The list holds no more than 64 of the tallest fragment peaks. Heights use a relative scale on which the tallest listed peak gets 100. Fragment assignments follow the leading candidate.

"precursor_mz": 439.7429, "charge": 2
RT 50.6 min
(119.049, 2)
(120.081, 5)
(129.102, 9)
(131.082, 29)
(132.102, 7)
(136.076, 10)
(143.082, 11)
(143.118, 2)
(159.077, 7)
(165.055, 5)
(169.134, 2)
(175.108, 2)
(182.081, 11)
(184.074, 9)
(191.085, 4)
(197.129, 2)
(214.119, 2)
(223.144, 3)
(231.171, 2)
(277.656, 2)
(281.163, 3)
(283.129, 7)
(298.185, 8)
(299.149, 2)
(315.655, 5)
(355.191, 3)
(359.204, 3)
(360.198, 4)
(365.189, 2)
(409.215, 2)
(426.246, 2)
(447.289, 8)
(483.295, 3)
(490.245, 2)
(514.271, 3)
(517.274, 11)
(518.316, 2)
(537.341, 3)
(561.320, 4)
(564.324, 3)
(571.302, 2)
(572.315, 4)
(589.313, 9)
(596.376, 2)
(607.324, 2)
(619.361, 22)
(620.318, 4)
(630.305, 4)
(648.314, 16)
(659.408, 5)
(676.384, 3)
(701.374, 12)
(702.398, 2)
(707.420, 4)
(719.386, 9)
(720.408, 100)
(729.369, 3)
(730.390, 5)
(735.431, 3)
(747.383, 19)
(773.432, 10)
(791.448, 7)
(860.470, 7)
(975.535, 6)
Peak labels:
131.082 → a2+
132.102 → y1+
159.077 → b2+
231.171 → y2+
315.655 → b6-H2O++
359.204 → int TTR
365.189 → b7-H2O++
490.245 → int TTRM
517.274 → b5+
518.316 → y4+
619.361 → y5+
620.318 → a6+
630.305 → b6-H2O+
648.314 → b6+
702.398 → y6-H2O+
719.386 → a7+
720.408 → y6+
729.369 → b7-H2O+
747.383 → b7+
773.432 → y7-H2O+
791.448 → y7+
Best candidate: SATTRMVL - 99%
Mods: none
Formula: C36H67N11O12S
Calculated monoisotopic mass: 877.4691 Da
Mass error: +2.4 ppm
From protein: Solute carrier family 35 member F6 (SLC35F6, Q8N357)
Protein positions: 288-295
Neutral mass: 877.471 Da

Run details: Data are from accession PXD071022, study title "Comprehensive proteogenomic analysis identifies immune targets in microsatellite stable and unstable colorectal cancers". Organism(s): Homo sapiens. The peptides went into the measurement without being digested by a protease. Mass spectrometer used: Orbitrap Ascend.